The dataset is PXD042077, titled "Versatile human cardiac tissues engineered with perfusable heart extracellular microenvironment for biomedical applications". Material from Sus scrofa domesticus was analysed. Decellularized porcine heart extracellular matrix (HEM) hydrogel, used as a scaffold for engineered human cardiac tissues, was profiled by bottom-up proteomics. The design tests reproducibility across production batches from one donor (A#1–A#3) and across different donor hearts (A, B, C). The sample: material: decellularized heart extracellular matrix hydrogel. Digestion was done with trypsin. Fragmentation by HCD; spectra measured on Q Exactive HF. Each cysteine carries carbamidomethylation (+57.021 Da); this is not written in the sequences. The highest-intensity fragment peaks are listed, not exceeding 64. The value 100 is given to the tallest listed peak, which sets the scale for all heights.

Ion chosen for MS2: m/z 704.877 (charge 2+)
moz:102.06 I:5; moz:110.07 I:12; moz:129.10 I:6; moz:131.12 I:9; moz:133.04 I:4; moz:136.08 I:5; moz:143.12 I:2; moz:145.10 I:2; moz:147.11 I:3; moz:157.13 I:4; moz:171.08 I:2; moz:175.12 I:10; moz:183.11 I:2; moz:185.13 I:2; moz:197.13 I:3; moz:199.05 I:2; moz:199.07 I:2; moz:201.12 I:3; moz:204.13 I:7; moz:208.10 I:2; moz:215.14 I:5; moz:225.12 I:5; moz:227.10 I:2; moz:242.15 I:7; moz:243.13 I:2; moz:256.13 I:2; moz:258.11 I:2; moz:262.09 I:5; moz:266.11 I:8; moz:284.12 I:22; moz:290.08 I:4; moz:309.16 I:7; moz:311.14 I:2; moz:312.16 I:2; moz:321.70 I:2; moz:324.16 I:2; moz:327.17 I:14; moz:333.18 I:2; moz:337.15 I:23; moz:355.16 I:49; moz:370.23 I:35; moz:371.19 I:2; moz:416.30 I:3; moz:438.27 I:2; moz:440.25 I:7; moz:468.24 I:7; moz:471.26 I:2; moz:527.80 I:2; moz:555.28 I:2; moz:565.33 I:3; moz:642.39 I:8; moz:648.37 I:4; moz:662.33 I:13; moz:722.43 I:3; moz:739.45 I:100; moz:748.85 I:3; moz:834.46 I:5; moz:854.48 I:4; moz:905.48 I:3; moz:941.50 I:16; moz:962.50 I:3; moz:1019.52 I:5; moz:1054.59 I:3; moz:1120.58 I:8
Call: [Gln->pyro-Glu]-QATAISDPPELKR, high, 99%
Modifications: cyclisation to pyroglutamate on the N-terminus | Chemical formula: C61H101N17O21 | Intensity explained: 71% | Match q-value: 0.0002 | Neutral mass: 1407.739 Da | Residues whose order the peaks leave open: Q1-T3, P9-E10, L11-K12
Explained peaks:
102.06,E immonium
157.13,AI-CO internal
175.12,y1
183.11,IS-H2O internal
185.13,AI internal
201.12,IS internal
215.14,EL-CO internal
225.12,EL-H2O internal
227.10,PE internal
243.13,EL internal
256.13,a3
266.11,b3-H2O
284.12,b3
324.16,PPE internal
327.17,a4
337.15,b4-H2O
355.16,b4
370.23,y6²⁺
416.30,y3
440.25,a5
468.24,b5
471.26,y8²⁺
527.80,y9²⁺
555.28,b6
565.33,PPELK internal
642.39,y5
739.45,y6
854.48,y7
941.50,y8
1054.59,y9